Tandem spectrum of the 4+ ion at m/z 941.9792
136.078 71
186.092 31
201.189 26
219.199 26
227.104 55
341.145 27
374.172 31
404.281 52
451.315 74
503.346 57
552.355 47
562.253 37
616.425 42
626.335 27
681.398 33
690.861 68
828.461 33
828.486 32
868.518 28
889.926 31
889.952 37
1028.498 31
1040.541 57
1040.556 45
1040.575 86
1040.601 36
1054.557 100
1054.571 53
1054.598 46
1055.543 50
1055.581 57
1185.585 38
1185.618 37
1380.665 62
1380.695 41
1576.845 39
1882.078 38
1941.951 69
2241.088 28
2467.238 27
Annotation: 1040.575: b7, 451.315: y1, 136.078: imm. Y, 1941.951: b15, 690.861: b10++, 1055.581: y6 isotope, 503.346: b2, 227.104: int(EP), 1054.571: y6, 404.281: b1, 552.355: y2, 616.425: b3, 1380.695: b10, 1576.845: b12, 889.952: b14++, 562.253: int(PVSDY), 1185.618: y7, 681.398: y3, 828.486: y4, 374.172: int(PEF), 868.518: b5, 2467.238: b20, 341.145: int(PNE), 626.335: b9++
Match: [+304.2054]-VVLHDGDPNEPVSDYINANIIMPEFETK[+304.2054], secure
Mods: an iTRAQ 8-plex tag on the N-terminus and an iTRAQ 8-plex tag on K28
Theoretical neutral mass: 3763.9229 Da
Explained intensity: 62%
Bonds covered: 17 of 27
Protein match: Tyrosine-protein phosphatase non-receptor type (PTPN11, A0ABI7YC72)

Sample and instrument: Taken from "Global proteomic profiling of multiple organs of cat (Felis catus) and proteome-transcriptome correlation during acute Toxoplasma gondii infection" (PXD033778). The sample is from Felis catus. Digestion of the proteins employed trypsin. Measurements were performed with TripleTOF 5600 as the instrument.